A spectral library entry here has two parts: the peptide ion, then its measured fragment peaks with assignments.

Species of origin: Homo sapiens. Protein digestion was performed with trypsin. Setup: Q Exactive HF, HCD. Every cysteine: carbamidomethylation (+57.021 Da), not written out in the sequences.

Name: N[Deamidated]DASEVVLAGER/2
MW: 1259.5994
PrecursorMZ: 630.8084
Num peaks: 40
120.081 41
129.102 78
130.086 16
133.043 15
136.076 54
147.113 31
157.134 15
157.768 18
175.119 42 y1
178.053 68
180.049 12
185.056 18
197.129 12
201.123 12
203.066 17 a2
204.080 17
210.025 76
215.139 13
217.082 12 int(SE)
231.061 69 b2
302.098 35 b3
304.012 12
361.183 32 y3
371.119 20 b4-18
420.057 13
432.220 45 y4
477.241 19
500.162 18 b5-18
518.172 13 b5
545.304 63 y5
576.311 12
644.372 100 y6
689.394 13
743.440 74 y7
784.455 26
872.482 45 y8
898.420 12
959.516 55 y9
1030.552 31 y10
1034.441 13
Match confidence: secure

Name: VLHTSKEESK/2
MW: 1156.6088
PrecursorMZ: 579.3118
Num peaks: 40
129.102 36 y1-18
130.086 10 y1-17
144.813 8
147.113 16 y1
149.045 29
157.108 25
167.055 50
185.165 23 a2
234.145 21 y2
237.135 8
239.095 18
239.114 10
254.161 10
258.090 8
285.010 8
299.061 16
343.682 13
350.218 23 b3
355.070 20
357.067 28
359.029 17
396.181 13
415.176 26
418.995 20
423.169 21
432.202 76
455.225 11
464.230 58 y8-18(2+)
470.251 27
473.235 81 y8(2+)
475.003 43
520.222 25
520.772 12 y9-18(2+)
529.777 16 y9(2+)
561.260 48
562.244 100
570.308 14 parent-18(2+)
707.356 20 y6
808.404 43 y7
945.465 23 y8
Match confidence: secure

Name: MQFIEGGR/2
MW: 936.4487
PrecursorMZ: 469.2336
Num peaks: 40
120.081 37 immonium F
129.102 31
130.086 10
131.118 17
133.043 10
136.076 22
147.113 12
149.074 32
158.092 9 y1-17
175.119 40 y1
183.113 8
199.181 57
210.025 10
215.139 8
216.098 12
227.175 10
243.080 14 b2-17
260.106 36 b2
289.162 24 y3
308.172 13
317.171 9
394.707 11 y7-18(2+)
418.204 27 y4
486.265 12
531.288 37 y5
536.283 18
550.264 10
575.279 15
603.291 11
635.352 15
646.297 60
661.406 21
672.331 39
678.357 100 y6
696.350 9
710.295 31
759.381 10
789.388 20 y7-17
806.414 11 y7
823.450 10
Match confidence: secure

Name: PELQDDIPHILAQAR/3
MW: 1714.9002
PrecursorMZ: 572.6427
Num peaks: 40
120.081 66
136.076 12
158.092 7 y1-17
175.119 24 y1
185.165 7
199.108 61 a2
207.124 10 int(PH-28)
225.124 7
227.103 65 b2
229.129 10 y2-17
235.119 30 int(PH)
242.150 12 int(LQ)
246.156 9 y2
340.187 13 b3
359.120 15 int(QDD)
374.215 6 y3
404.743 23 y7(2+)
409.219 8
445.252 20 y4
453.270 43 y8(2+)
455.176 6
466.241 81
472.204 19 int(LQDD)
523.251 15 b9(2+)
558.336 68 y5
563.376 28
565.309 87
624.838 6 y11(2+)
671.419 54 y6
678.393 38
680.356 11 y12-17(2+)
688.868 9 y12(2+)
698.299 18 b6
745.410 9 y13(2+)
745.910 11 y13(2+) iso1
808.478 25 y7
811.383 10 b7
849.294 7
905.531 100 y8
1248.674 9 y11
Match confidence: secure

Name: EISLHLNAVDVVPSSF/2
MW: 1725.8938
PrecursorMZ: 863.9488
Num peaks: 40
120.081 8 immonium F
157.097 17 int(PS-28)
166.086 12 y1
167.082 10 int(PS-18)
175.071 7 int(SS)
185.092 40 int(PS)
225.098 7
234.145 4
235.108 22 y2-18
253.118 27 y2
254.113 22 int(PSS-18)
272.124 15 int(PSS)
284.124 7
290.134 4
340.150 11 y3
345.177 3
350.134 5
401.182 5
419.192 11 y4-18
437.203 100 y4
536.271 9 y5
552.315 4 a5
562.299 5 b5-18
580.309 12 b5
675.381 4 b6-18
693.393 13 b6
789.426 4 b7-18
807.437 10 b7
860.462 6 b8-18
878.474 15 b8
959.530 4 b9-18
977.541 16 b9
1074.558 6 b10-18
1092.568 32 b10
1163.632 5
1173.630 6 b11-18
1191.636 30 b11
1272.688 4 b12-18
1273.692 5 b12-18 iso1
1290.705 25 b12
Match confidence: probable